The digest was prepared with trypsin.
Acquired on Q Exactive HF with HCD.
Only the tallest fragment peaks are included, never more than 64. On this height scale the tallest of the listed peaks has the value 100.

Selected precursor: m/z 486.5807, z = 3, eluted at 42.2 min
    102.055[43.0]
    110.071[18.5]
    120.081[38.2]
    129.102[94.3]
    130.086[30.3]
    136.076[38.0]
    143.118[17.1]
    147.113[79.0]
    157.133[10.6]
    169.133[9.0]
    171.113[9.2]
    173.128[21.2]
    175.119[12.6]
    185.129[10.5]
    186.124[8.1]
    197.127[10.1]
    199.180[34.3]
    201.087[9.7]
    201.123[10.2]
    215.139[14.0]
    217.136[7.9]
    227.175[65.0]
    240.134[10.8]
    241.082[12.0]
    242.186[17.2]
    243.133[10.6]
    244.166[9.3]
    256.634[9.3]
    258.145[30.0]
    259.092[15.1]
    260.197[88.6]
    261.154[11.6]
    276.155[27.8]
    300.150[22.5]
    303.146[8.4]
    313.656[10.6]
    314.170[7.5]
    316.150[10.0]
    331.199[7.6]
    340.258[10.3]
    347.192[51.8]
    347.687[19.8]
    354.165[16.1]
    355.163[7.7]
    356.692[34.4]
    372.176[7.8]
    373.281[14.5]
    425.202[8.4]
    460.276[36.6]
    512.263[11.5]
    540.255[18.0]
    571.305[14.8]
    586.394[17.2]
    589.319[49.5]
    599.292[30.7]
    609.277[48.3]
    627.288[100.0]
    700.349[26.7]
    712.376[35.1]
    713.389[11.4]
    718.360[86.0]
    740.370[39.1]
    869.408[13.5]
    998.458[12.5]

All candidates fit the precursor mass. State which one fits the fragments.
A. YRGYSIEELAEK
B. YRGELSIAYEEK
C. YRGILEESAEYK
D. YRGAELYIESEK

A. Counting the matched b and y ions gives 11 for A, 2 for B, 1 for C and 2 for D.

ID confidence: 0.99
Peaks accounted for:
102.055,imm E
129.102,y1-18
130.086,y1-17
136.076,imm Y
147.113,y1
157.133,int. LA-28
173.128,int. SI-28
185.129,int. LA
201.087,int. AE
201.123,int. SI
215.139,int. IE-28
241.082,int. EE-18
243.133,int. IE
258.145,y2-18
259.092,int. EE
276.155,y2
303.146,b2-17
314.170,int. ELA
347.192,y3
354.165,int. IEE-18
372.176,int. IEE
460.276,y4
512.263,a4
540.255,b4
571.305,y5-18
589.319,y5
599.292,a5
609.277,b5-18
627.288,b5
700.349,y6-18
712.376,a6
718.360,y6
740.370,b6
869.408,b7
998.458,b8